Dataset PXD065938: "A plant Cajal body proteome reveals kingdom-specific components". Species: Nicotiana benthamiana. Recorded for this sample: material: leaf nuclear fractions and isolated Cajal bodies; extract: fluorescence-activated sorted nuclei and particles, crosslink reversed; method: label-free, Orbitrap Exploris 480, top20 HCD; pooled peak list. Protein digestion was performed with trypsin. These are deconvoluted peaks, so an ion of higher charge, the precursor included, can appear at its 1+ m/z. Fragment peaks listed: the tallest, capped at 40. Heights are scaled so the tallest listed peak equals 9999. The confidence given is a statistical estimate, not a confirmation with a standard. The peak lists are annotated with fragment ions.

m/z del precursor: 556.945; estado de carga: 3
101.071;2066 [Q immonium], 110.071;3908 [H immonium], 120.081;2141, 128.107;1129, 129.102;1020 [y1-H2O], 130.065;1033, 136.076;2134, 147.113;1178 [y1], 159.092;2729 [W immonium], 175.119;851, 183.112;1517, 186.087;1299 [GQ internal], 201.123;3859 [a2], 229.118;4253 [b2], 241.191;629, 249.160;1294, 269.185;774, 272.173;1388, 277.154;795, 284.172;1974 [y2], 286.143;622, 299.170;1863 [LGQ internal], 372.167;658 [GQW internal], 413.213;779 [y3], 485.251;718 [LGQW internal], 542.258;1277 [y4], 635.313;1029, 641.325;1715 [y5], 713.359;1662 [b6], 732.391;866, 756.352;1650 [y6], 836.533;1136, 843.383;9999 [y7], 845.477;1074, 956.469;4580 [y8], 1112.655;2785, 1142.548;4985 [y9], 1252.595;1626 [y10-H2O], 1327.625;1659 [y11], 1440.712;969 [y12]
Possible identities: {"LDLGQWLSDVEEHK": "very strong, 99%"}
Mods: none
Chemical formula: C74H113N19O25
Backbone bonds with an ion: 11 of 13
Neutral mass: 1667.813 Da
Residues the ladder does not order: L1-D2, G4-Q5